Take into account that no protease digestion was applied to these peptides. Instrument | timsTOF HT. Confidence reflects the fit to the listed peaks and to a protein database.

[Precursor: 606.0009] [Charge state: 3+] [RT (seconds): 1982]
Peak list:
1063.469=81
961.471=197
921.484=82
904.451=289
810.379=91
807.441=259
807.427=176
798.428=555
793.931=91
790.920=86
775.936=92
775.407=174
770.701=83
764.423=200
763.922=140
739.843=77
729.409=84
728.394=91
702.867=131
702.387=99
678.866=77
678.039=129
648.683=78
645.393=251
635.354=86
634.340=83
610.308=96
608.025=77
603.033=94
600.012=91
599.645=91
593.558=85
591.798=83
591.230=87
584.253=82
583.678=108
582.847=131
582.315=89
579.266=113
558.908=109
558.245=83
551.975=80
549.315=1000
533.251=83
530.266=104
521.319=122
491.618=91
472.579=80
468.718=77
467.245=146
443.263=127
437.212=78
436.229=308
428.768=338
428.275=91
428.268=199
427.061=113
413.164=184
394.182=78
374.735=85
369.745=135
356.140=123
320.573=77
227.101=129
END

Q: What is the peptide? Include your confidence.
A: AHVQIPEEGPIGKVASLA
P(correct): 0.99

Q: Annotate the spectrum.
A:
227.101  int. PE
413.164  int. PEEG
428.268  y9²⁺
436.229  b4
521.319  a5
549.315  b5
645.393  y7
678.866  b13²⁺
728.394  b14²⁺
763.922  b15²⁺
764.423  b15²⁺+i
775.407  b7
798.428  b16-H2O²⁺
807.441  b16²⁺
904.451  b8
961.471  b9